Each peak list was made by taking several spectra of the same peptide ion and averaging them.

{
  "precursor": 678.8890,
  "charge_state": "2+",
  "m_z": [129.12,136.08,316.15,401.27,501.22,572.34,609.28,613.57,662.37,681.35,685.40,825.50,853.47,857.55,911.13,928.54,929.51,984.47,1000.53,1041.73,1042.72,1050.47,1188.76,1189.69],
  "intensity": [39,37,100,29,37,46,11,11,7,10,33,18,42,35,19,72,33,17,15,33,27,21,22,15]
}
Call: APFIALNMAAIPK (confidence 0.99)
Monoisotopic mass: 1355.7635 Da
Share of listed intensity explained: 53%
Peaks accounted for:
- y1-H2O, 129.12
- b3, 316.15
- a4, 401.27
- y8, 857.55
- y9, 928.54
- b10, 1000.53
- y10, 1041.73
- y10 isotope, 1042.72
- y11, 1188.76
- y11 isotope, 1189.69

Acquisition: Derived from Escherichia coli. Fragmentation: HCD. Fragment m/z values are accurate only to about 0.5.